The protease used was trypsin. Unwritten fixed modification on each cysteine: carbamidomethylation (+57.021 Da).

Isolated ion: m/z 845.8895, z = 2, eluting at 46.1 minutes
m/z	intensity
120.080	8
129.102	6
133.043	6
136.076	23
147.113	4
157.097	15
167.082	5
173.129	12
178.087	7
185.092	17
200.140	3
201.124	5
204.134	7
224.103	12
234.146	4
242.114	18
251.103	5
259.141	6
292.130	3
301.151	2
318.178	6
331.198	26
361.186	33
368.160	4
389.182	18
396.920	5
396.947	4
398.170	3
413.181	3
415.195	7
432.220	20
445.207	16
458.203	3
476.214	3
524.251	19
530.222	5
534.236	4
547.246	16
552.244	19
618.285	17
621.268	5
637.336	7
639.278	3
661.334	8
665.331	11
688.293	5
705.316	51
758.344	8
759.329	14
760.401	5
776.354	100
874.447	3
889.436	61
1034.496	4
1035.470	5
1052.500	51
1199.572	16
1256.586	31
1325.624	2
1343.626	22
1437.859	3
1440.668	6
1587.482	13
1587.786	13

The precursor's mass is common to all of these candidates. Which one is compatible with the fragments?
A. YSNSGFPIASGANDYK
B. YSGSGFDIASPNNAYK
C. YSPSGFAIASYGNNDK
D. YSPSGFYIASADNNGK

D, sequence YSPSGFYIASADNNGK.

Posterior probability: 99%
Assignments: 147.113 -> y1, 204.134 -> y2, 318.178 -> y3, 432.220 -> y4, 547.246 -> y5, 618.285 -> y6, 705.316 -> y7, 776.354 -> y8, 889.436 -> y9, 1052.500 -> y10, 1199.572 -> y11, 1256.586 -> y12, 1343.626 -> y13, 1440.668 -> y14, 251.103 -> b2, 639.278 -> b6, 129.102 -> y1-H2O, 301.151 -> y3-NH3, 415.195 -> y4-NH3, 530.222 -> y5-NH3, 688.293 -> y7-NH3, 758.344 -> y8-H2O, 759.329 -> y8-NH3, 1034.496 -> y10-H2O, 1035.470 -> y10-NH3, 1325.624 -> y13-H2O, 621.268 -> b6-H2O, 157.097 -> internal SP-CO, 167.082 -> internal SP-H2O, 185.092 -> internal SP, 224.103 -> internal PSG-H2O, 242.114 -> internal PSG, 292.130 -> internal SGF, 368.160 -> internal GFY, 389.182 -> internal PSGF, 552.244 -> internal PSGFY, 665.331 -> internal PSGFYI, 120.080 -> imm F, 136.076 -> imm Y
Probable second peptide in the scan: TVCVEKNETLGGTCLNVGCIPSK, charge 3, m/z 846.08; its peaks: 201.124 -> b2, 234.146 -> y2, 331.198 -> y3, 661.334 -> y6, 760.401 -> y7, 874.447 -> y8